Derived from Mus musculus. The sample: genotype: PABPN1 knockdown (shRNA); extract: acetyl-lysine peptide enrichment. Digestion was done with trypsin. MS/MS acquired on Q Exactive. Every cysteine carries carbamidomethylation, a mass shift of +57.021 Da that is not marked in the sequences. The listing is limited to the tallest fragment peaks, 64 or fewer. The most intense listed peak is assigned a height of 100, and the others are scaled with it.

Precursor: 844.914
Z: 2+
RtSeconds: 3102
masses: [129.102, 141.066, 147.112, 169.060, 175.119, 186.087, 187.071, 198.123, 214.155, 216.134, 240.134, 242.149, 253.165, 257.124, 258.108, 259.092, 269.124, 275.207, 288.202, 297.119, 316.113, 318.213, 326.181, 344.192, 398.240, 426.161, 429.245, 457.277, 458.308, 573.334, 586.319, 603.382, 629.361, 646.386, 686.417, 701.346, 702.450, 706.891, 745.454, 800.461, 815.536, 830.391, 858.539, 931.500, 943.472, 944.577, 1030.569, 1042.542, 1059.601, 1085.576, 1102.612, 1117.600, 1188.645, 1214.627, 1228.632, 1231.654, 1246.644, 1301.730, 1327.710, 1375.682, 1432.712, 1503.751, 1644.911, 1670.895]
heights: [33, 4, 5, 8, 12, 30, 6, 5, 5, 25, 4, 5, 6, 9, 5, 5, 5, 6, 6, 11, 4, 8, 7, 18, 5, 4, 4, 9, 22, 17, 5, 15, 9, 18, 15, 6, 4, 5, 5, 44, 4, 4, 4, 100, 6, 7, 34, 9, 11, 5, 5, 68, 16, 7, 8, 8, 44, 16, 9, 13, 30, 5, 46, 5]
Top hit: ANAGEESVMNLDK[Acetyl]LR 99%
Theoretical neutral mass: 1687.8199 Da
Backbone bonds with an ion: 13 of 14
Species: Mus musculus
Residues whose order the peaks leave open: A1-N2
Assigned peaks: 169.060 (b2-NH3+) | 175.119 (y1+) | 186.087 (b2+) | 187.071 (int(GE)) | 257.124 (b3+) | 258.108 (int(AGE)) | 259.092 (int(EE)) | 288.202 (y2+) | 297.119 (b4-NH3+) | 316.113 (int(GEE)) | 426.161 (b5-NH3+) | 458.308 (y3+) | 573.334 (y4+) | 686.417 (y5+) | 800.461 (y6+) | 931.500 (y7+) | 1030.569 (y8+) | 1117.600 (y9+) | 1228.632 (y10-H2O+) | 1246.644 (y10+) | 1375.682 (y11+) | 1432.712 (y12+) | 1503.751 (y13+)